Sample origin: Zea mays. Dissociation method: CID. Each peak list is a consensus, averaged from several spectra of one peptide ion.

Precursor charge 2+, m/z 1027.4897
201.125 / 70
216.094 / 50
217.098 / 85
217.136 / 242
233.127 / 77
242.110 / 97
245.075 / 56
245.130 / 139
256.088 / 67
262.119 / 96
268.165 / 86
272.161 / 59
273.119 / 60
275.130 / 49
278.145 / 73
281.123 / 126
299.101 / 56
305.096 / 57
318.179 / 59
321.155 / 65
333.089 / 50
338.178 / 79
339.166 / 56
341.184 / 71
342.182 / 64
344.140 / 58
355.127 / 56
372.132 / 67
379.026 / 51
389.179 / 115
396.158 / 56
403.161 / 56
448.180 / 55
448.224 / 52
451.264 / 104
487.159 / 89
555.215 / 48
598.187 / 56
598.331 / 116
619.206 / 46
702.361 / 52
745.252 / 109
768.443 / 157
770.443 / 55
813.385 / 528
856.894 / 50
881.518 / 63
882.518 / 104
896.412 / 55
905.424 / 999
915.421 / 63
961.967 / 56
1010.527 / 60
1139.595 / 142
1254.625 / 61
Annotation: 338.178 [y2+]; 451.264 [y3+]; 598.331 [y4+]; 768.443 [y6+]; 881.518 [y7+]; 1139.595 [y9+]; 1254.625 [y10+]; 813.385 [y14++]; 856.894 [y15++]; 905.424 [y16++]; 961.967 [y17++]; 245.130 [b2+]; 342.182 [b3+]; 321.155 [y2-NH3+]; 896.412 [y16-H2O++]; 217.136 [a2+]; 242.110 [internal SPG]; 245.075 [internal DE]; 318.179 [internal GLF]; 333.089 [internal GC(cam)D]; 339.166 [internal PSPG]; 372.132 [internal PGGC(cam)]; 487.159 [internal PGGC(cam)D]
Peptide matches: {"MLPSPGGC(cam)DEEIGLFLYR": 0.99}
Bond coverage: 11 of 17; Residues whose order the peaks leave open: P5-C8, G13-L14, Y17-R18